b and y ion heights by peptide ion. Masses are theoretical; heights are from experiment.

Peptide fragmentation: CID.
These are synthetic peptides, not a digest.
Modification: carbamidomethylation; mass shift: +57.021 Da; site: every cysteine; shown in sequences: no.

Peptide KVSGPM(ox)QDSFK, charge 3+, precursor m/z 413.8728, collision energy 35
147.1128  4 <y1+>
158.1050  1 <b3++>
191.1103  1 <y3++>
228.1707  14 <b2+>
235.1421  37 <b5++>
308.6598  94 <b6++>
312.6530  10 <y5++>
315.2027  13 <b3+>
372.2242  41 <b4+>
372.6891  41 <b7++>
381.2133  18 <y3+>
386.1707  8 <y6++>
430.2025  12 <b8++>
434.6971  16 <y7++>
463.2078  31 <y8++>
469.2769  14 <b5+>
473.7186  7 <b9++>
496.2402  34 <y4+>
506.7238  41 <y9++>
547.2527  12 <b10++>
556.2581  11 <y10++>
616.3123  10 <b6+>
624.2988  100 <y5+>
744.3709  1 <b7+>
771.3342  5 <y6+>
859.3978  1 <b8+>
868.3869  1 <y7+>
925.4084  1 <y8+>
946.4299  1 <b9+>

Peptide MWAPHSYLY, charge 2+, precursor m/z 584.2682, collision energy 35
182.0812  12 <y1+>
295.1652  10 <y2+>
312.1416  1 <b5++>
318.1271  44 <b2+>
355.6576  1 <b6++>
389.1642  17 <b3+>
390.1898  3 <y6++>
425.7083  1 <y7++>
437.1892  5 <b7++>
458.2286  4 <y3+>
486.2169  2 <b4+>
493.7313  55 <b8++>
518.7480  7 <y8++>
545.2606  2 <y4+>
623.2759  5 <b5+>
682.3195  6 <y5+>
710.3079  3 <b6+>
779.3723  32 <y6+>
850.4094  100 <y7+>
873.3712  18 <b7+>
986.4553  57 <b8+>
1036.4886  16 <y8+>

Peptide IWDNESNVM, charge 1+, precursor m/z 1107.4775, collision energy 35
415.1976  2 <b3+>
450.2017  1 <y4+>
529.2405  1 <b4+>
579.2443  1 <y5+>
658.2831  9 <b5+>
693.2872  1 <y6+>
745.3151  3 <b6+>
808.3141  3 <y7+>
859.3581  9 <b7+>
958.4265  100 <b8+>
994.3935  2 <y8+>

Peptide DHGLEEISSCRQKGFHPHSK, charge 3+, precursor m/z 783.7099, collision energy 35
234.1448  1 <y2+>
253.0931  9 <b2+>
303.1613  1 <y5++>
310.1146  5 <b3+>
341.1456  1 <b6++>
371.2037  1 <y3+>
397.6876  1 <b7++>
405.2063  1 <y7++>
423.1987  3 <b4+>
441.2036  1 <b8++>
468.2565  10 <y4+>
469.2538  3 <y8++>
533.2831  1 <y9++>
552.2413  2 <b5+>
605.3154  1 <y5+>
611.3336  1 <y10++>
642.7855  1 <b11++>
681.2839  3 <b6+>
691.3489  1 <y11++>
734.8649  23 <y12++>
752.3839  2 <y6+>
770.8622  4 <b13++>
778.3810  1 <y13++>
794.3679  2 <b7+>
799.3730  1 <b14++>
809.4053  7 <y7+>
834.9230  10 <y14++>
872.9072  4 <b15++>
881.4000  4 <b8+>
899.4443  15 <y15++>
937.5002  2 <y8+>
941.4366  26 <b16++>
963.9656  27 <y16++>
968.4319  2 <b9+>
989.9631  1 <b17++>
1020.5076  17 <y17++>
1049.0183  100 <y18++>
1058.4926  9 <b18++>
1065.5588  1 <y9+>
1102.0085  4 <b19++>
1128.4626  1 <b10+>
1221.6599  1 <y10+>
1284.5637  1 <b11+>
1412.6223  1 <b12+>
1468.7227  1 <y12+>
1744.8071  1 <b15+>

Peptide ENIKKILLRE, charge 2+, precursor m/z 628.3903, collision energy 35
244.0928  13 <b2+>
304.1616  6 <y2+>
307.1870  1 <b5++>
322.2105  1 <y5++>
357.1768  6 <b3+>
386.2580  3 <y6++>
417.2456  12 <y3+>
420.2711  1 <b7++>
450.3055  12 <y7++>
485.2718  3 <b4+>
506.8475  14 <y8++>
530.3297  38 <y4+>
554.8637  100 <b9++>
563.8690  46 <y9++>
613.3668  7 <b5+>
643.4138  59 <y5+>
726.4509  6 <b6+>
771.5087  80 <y6+>
839.5349  3 <b7+>
899.6036  26 <y7+>
952.6190  2 <b8+>
1012.6877  4 <y8+>
1108.7201  4 <b9+>
1126.7307  1 <y9+>

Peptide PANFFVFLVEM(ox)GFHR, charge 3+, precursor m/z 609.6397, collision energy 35
175.1190  1 <y1+>
230.1268  1 <y3++>
258.6375  1 <y4++>
283.1401  6 <b3+>
312.1779  5 <y2+>
332.1552  2 <y5++>
396.6765  3 <y6++>
430.2085  4 <b4+>
446.2107  5 <y7++>
459.2463  3 <y3+>
502.7527  4 <y8++>
516.2678  11 <y4+>
576.2869  8 <y9++>
577.2769  6 <b5+>
625.8212  7 <y10++>
663.3032  10 <y5+>
676.3453  11 <b6+>
699.3553  25 <y11++>
772.8896  23 <y12++>
792.3458  21 <y6+>
823.4138  13 <b7+>
826.9001  8 <b14++>
829.9110  100 <y13++>
865.4296  47 <y14++>
891.4141  10 <y7+>
936.4978  8 <b8+>
1004.4982  4 <y8+>
1035.5662  2 <b9+>
1151.5667  3 <y9+>
1164.6088  1 <b10+>
1250.6350  1 <y10+>
1311.6442  1 <b11+>
1368.6656  1 <b12+>
1397.7035  1 <y11+>
1515.7341  1 <b13+>
1544.7719  1 <y12+>

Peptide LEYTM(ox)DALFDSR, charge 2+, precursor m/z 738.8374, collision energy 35
243.1339  9 <b2+>
262.1510  20 <y2+>
377.1779  21 <y3+>
406.1973  6 <b3+>
412.2009  2 <y7++>
485.7186  3 <y8++>
507.2449  4 <b4+>
524.2463  53 <y4+>
536.2424  3 <y9++>
617.7740  100 <y10++>
637.3304  30 <y5+>
654.2803  8 <b5+>
682.2953  7 <y11++>
708.3675  19 <y6+>
769.3073  10 <b6+>
823.3945  29 <y7+>
840.3444  11 <b7+>
953.4285  26 <b8+>
970.4299  23 <y8+>
1071.4775  37 <y9+>
1100.4968  17 <b9+>
1215.5238  19 <b10+>
1234.5409  39 <y10+>
1302.5558  4 <b11+>
1363.5835  1 <y11+>

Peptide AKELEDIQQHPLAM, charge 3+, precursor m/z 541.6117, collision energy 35
200.1394  1 <b2+>
221.0954  2 <y2+>
286.1579  1 <b5++>
329.1819  1 <b3+>
334.1795  1 <y3+>
343.6714  1 <b6++>
348.6785  1 <y6++>
400.2134  2 <b7++>
412.7078  2 <y7++>
431.2323  2 <y4+>
442.2660  1 <b4+>
464.2427  3 <b8++>
469.2498  1 <y8++>
526.7633  1 <y9++>
528.2720  2 <b9++>
568.2912  1 <y5+>
571.3086  1 <b5+>
591.2846  1 <y10++>
596.8015  3 <b10++>
645.3279  1 <b11++>
647.8267  1 <y11++>
686.3356  2 <b6+>
696.3497  3 <y6+>
701.8699  20 <b12++>
712.3480  1 <y12++>
737.3884  100 <b13++>
776.3954  1 <y13++>
799.4196  2 <b7+>
824.4083  2 <y7+>
927.4782  1 <b8+>
937.4924  1 <y8+>
1052.5193  1 <y9+>
1055.5367  1 <b9+>
1181.5619  1 <y10+>
1192.5957  1 <b10+>

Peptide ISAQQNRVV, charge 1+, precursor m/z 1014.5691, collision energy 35
373.2558  2 <y3+>
400.2191  3 <b4+>
487.2987  4 <y4+>
528.2776  5 <b5+>
615.3573  4 <y5+>
642.3206  4 <b6+>
743.4158  5 <y6+>
798.4217  100 <b7+>
814.4530  6 <y7+>
897.4901  42 <b8+>
901.4850  2 <y8+>

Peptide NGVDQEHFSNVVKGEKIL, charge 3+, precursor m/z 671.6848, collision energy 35
245.1860  5 <y2+>
271.1401  10 <b3+>
280.1761  1 <y5++>
344.2236  2 <y6++>
373.2809  4 <y3+>
386.1670  5 <b4+>
443.2920  7 <y8++>
464.2014  2 <b8++>
500.3135  7 <y9++>
502.3235  2 <y4+>
514.2256  4 <b5+>
543.8295  10 <y10++>
559.3450  13 <y5+>
564.7389  6 <b10++>
614.2731  7 <b11++>
617.3637  9 <y11++>
685.8932  9 <y12++>
687.4399  10 <y6+>
750.4145  16 <y13++>
780.3271  10 <b7+>
786.5084  10 <y7+>
814.4437  12 <y14++>
820.8868  11 <b15++>
871.9572  100 <y15++>
884.9343  47 <b16++>
885.5768  33 <y8+>
921.4915  3 <y16++>
927.3955  4 <b8+>
941.4763  54 <b17++>
950.0021  5 <y17++>
999.6197  2 <y9+>
1014.4276  6 <b9+>
1086.6517  2 <y10+>
1128.4705  1 <b10+>
1227.5389  2 <b11+>
1233.7201  1 <y11+>
1326.6073  2 <b12+>
1370.7791  1 <y12+>
1511.7238  1 <b14+>
1640.7664  1 <b15+>

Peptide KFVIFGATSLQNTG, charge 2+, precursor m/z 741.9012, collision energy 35
276.1707  3 <b2+>
291.1299  7 <y3+>
375.2391  18 <b3+>
382.2287  1 <b7++>
419.1885  13 <y4+>
476.2686  1 <b9++>
488.3231  59 <b4+>
532.2725  8 <y5+>
596.8398  7 <b11++>
619.3046  19 <y6+>
635.3915  59 <b5+>
653.8613  30 <b12++>
692.4130  12 <b6+>
704.3852  100 <b13++>
720.3522  54 <y7+>
763.4501  64 <b7+>
791.3893  6 <y8+>
848.4108  39 <y9+>
864.4978  43 <b8+>
951.5298  15 <b9+>
995.4792  63 <y10+>
1064.6139  45 <b10+>
1108.5634  35 <y11+>
1192.6725  56 <b11+>
1207.6317  5 <y12+>
1306.7155  7 <b12+>
1354.7002  1 <y13+>

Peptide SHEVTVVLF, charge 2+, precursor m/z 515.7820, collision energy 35
166.0863  16 <y1+>
225.0982  1 <b2+>
227.1082  1 <b4++>
279.1703  24 <y2+>
327.1663  1 <b6++>
354.1408  1 <b3+>
376.7005  12 <b7++>
378.2387  6 <y3+>
433.2425  100 <b8++>
453.2092  2 <b4+>
472.2660  1 <y8++>
477.3072  2 <y4+>
554.2569  1 <b5+>
578.3548  1 <y5+>
653.3253  9 <b6+>
677.4232  1 <y6+>
752.3937  46 <b7+>
865.4778  46 <b8+>

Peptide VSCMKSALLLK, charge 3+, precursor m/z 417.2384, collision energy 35
147.1128  2 <y1+>
187.1077  4 <b2+>
187.1441  4 <y3++>
260.1969  2 <y2+>
279.2047  1 <y5++>
303.6405  1 <b5++>
322.7207  2 <y6++>
347.1384  2 <b3+>
347.1566  2 <b6++>
373.2809  4 <y3+>
382.6751  1 <b7++>
386.7682  2 <y7++>
439.2172  1 <b8++>
452.2884  4 <y8++>
478.1789  1 <b4+>
486.3650  4 <y4+>
495.7592  1 <b9++>
532.3038  65 <y9++>
557.4021  2 <y5+>
575.8198  100 <y10++>
606.2738  1 <b5+>
644.4341  3 <y6+>
693.3058  1 <b6+>
764.3430  1 <b7+>
772.5291  1 <y7+>
877.4270  1 <b8+>
903.5696  1 <y8+>
990.5111  1 <b9+>